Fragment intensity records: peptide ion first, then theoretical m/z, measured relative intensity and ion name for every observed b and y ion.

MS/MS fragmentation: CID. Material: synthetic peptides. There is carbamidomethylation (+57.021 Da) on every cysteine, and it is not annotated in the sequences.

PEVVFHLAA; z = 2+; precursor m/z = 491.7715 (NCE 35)
[447.248,100] "b(8)++"
[411.235,93] "y(4)+"
[355.187,76] "b(6)++"
[756.440,48] "y(7)+"
[709.367,36] "b(6)+"
[227.103,28] "b(2)+"
[326.171,22] "b(3)+"
[657.372,22] "y(6)+"
[558.303,15] "y(5)+"
[425.239,13] "b(4)+"
[572.308,11] "b(5)+"
[822.451,11] "b(7)+"
[885.483,9] "y(8)+"
[443.245,6] "y(8)++"
[274.176,5] "y(3)+"
[378.724,4] "y(7)++"
[893.488,4] "b(8)+"
[161.092,3] "y(2)+"
[329.190,2] "y(6)++"
[206.121,1] "y(4)++"
[279.655,1] "y(5)++"

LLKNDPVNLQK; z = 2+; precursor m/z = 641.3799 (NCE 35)
[698.420,100] "y(6)+"
[528.296,89] "y(9)++"
[584.340,79] "b(5)+"
[927.489,61] "y(8)+"
[813.446,20] "y(7)+"
[1055.584,15] "y(9)+"
[469.313,12] "b(4)+"
[502.298,11] "y(4)+"
[1007.588,9] "b(9)+"
[780.461,8] "b(7)+"
[1135.647,8] "b(10)+"
[388.255,6] "y(3)+"
[894.504,6] "b(8)+"
[568.327,4] "b(10)++"
[681.393,4] "b(6)+"
[227.175,3] "b(2)+"
[275.171,3] "y(2)+"
[355.270,3] "b(3)+"
[601.367,3] "y(5)+"
[504.298,2] "b(9)++"
[341.200,1] "b(6)++"
[447.756,1] "b(8)++"

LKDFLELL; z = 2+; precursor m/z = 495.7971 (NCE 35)
[859.492,100] "b(7)+"
[746.408,77] "b(6)+"
[430.250,68] "b(7)++"
[487.313,63] "y(4)+"
[617.366,53] "b(5)+"
[245.186,35] "y(2)+"
[374.229,29] "y(3)+"
[749.408,21] "y(6)+"
[439.255,16] "y(7)++"
[242.186,15] "b(2)+"
[504.282,10] "b(4)+"
[877.503,6] "y(7)+"
[357.213,4] "b(3)+"
[373.708,4] "b(6)++"
[634.381,3] "y(5)+"

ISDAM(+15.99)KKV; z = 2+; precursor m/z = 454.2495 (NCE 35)
[397.707,100] "y(7)++"
[395.710,58] "b(7)++"
[707.376,39] "y(6)+"
[354.191,31] "y(6)++"
[794.408,30] "y(7)+"
[592.349,22] "y(5)+"
[201.123,20] "b(2)+"
[387.187,14] "b(4)+"
[246.181,9] "y(2)+"
[316.150,8] "b(3)+"
[662.318,8] "b(6)+"
[296.678,5] "y(5)++"
[374.276,5] "y(3)+"
[521.312,5] "y(4)+"
[790.413,5] "b(7)+"
[534.223,4] "b(5)+"
[331.663,3] "b(6)++"

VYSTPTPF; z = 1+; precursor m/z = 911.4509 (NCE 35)
[461.239,100] "y(4)+"
[649.319,43] "y(6)+"
[746.372,40] "b(7)+"
[263.139,18] "y(2)+"
[562.287,16] "y(5)+"
[364.187,5] "y(3)+"
[451.219,2] "b(4)+"

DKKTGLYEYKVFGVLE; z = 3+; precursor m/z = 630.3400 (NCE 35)
[871.480,100] "b(15)++"
[814.938,89] "b(14)++"
[261.145,10] "y(2)+"
[736.893,10] "b(12)++"
[806.441,6] "b(7)+"
[663.371,5] "y(6)+"
[613.824,3] "b(10)++"
[765.404,3] "b(13)++"
[823.445,3] "y(14)++"
[954.529,3] "y(8)+"
[417.234,2] "y(4)+"
[468.245,2] "b(8)++"
[564.303,2] "y(5)+"
[643.377,2] "b(6)+"
[791.466,2] "y(7)+"
[549.777,1] "b(9)++"
[1083.572,1] "y(9)+"

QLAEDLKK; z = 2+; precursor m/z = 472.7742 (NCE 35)
[703.398,100] "y(6)+"
[388.292,63] "y(3)+"
[242.150,31] "b(2)+"
[503.319,26] "y(4)+"
[399.721,24] "b(7)++"
[632.361,18] "y(5)+"
[147.113,15] "y(1)+"
[352.203,13] "y(6)++"
[557.257,13] "b(5)+"
[798.436,11] "b(7)+"
[275.208,8] "y(2)+"
[316.684,8] "y(5)++"
[816.483,8] "y(7)+"
[313.187,6] "b(3)+"
[408.745,6] "y(7)++"
[442.230,6] "b(4)+"
[670.341,5] "b(6)+"

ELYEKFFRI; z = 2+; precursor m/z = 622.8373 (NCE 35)
[557.290,100] "b(8)++"
[501.774,77] "y(7)++"
[558.316,64] "y(8)++"
[582.340,61] "y(4)+"
[710.435,43] "y(5)+"
[1002.541,32] "y(7)+"
[839.477,30] "y(6)+"
[435.271,23] "y(3)+"
[243.134,14] "b(2)+"
[535.240,14] "b(4)+"
[288.203,6] "y(2)+"
[355.721,6] "y(5)++"
[406.197,5] "b(3)+"
[810.403,5] "b(6)+"
[957.472,4] "b(7)+"
[405.705,2] "b(6)++"
[420.242,2] "y(6)++"
[663.335,2] "b(5)+"